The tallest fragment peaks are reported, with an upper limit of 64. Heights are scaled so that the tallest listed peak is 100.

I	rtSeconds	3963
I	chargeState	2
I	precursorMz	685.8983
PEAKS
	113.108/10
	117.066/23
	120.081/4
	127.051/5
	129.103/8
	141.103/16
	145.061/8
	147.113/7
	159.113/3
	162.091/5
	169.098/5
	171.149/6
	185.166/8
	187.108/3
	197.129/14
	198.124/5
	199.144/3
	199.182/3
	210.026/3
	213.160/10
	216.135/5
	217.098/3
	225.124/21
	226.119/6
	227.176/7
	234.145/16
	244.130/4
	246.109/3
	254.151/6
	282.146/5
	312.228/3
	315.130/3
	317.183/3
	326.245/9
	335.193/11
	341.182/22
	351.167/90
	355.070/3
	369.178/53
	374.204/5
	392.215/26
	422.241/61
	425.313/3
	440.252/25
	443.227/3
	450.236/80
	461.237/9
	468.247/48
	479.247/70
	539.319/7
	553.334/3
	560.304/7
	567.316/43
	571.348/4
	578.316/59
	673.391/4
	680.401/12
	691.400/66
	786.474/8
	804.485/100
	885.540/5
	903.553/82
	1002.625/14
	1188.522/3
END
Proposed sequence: [-17.0265]-QLGSVVLLVSGTSK (0.99)
PTMs: cyclisation to pyroglutamate on the N-terminus | Formula: C61H107N15O20 | Share of listed intensity explained: 89% | Bonds covered: 12 of 13 | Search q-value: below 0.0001 | Residues whose order the peaks leave open: Q1-L2
Fragment ions:
  117.066 int(GS-CO)
  127.051 int(GS-H2O)
  129.103 y1-H2O
  145.061 int(GS)
  147.113 y1
  159.113 int(SV-CO)
  169.098 int(SV-H2O)
  171.149 int(VV-CO)
  185.166 int(VL-CO)
  187.108 int(SV)
  197.129 a2
  199.144 int(VV)
  199.182 int(LL-CO)
  213.160 int(VL)
  216.135 y2-H2O
  225.124 b2
  226.119 int(GSV-H2O)
  227.176 int(LL)
  234.145 y2
  244.130 int(GSV)
  246.109 int(SGT)
  254.151 a3
  282.146 b3
  312.228 int(VVL)
  317.183 y3-H2O
  326.245 int(VLL)
  335.193 y3
  341.182 a4
  351.167 b4-H2O
  369.178 b4
  374.204 y4-H2O
  392.215 y4
  425.313 int(VVLL)
  440.252 a5
  450.236 b5-H2O
  461.237 y5-H2O
  468.247 b5
  479.247 y5
  539.319 a6
  560.304 y6-H2O
  567.316 b6
  578.316 y6
  673.391 y7-H2O
  680.401 b7
  691.400 y7
  786.474 y8-H2O
  804.485 y8
  885.540 y9-H2O
  903.553 y9
  1002.625 y10

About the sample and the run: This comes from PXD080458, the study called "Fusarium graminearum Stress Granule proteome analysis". The sample comes from Fusarium graminearum. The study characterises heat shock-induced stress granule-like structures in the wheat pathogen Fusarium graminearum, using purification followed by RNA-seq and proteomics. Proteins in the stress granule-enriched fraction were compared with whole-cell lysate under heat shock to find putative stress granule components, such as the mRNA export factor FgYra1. Recorded for this sample: extract: stress granule-enriched fraction. Peptides were generated by digestion with trypsin. Instrument | Q Exactive.